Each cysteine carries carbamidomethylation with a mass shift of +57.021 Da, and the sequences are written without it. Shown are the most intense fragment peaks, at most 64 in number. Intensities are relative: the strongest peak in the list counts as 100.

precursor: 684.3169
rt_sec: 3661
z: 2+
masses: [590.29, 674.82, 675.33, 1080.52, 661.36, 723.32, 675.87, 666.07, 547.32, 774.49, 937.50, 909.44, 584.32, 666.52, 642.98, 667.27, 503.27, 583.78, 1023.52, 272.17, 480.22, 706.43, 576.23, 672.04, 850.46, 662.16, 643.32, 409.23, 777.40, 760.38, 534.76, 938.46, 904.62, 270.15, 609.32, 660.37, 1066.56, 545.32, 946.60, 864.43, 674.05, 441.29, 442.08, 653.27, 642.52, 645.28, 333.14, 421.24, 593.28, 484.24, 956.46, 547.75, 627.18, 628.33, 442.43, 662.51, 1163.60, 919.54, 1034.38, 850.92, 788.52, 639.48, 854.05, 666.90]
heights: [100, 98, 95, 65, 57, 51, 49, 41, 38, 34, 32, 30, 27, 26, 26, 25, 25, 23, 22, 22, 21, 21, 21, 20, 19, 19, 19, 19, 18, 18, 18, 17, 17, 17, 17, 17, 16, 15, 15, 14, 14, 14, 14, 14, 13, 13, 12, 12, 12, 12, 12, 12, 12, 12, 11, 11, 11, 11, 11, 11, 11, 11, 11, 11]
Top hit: TSVGNWNEAYAR
Estimated probability: 0.99
Modified residues: none
Bond coverage: 8 of 11
Taxon: Prymnesium parvum
Labelled peaks: {"b3-H2O": 270.15, "y3": 409.23, "b5-H2O": 441.29, "y4": 480.22, "y10 2+": 590.29, "y5": 609.32, "b6": 645.28, "parent-H2O 2+": 674.82, "y6": 723.32, "y7": 909.44, "y8": 1023.52, "y9": 1080.52}

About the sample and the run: Biological source: Prymnesium parvum. Conditions of this sample: strain: 12B1; material: lyophilized cell pellet; extract: tryptic peptides (urea/SDS lysate). Digested with trypsin. Instrument = Orbitrap Fusion; fragmentation = CID. The fragment scans are low resolution (about ±0.5 m/z).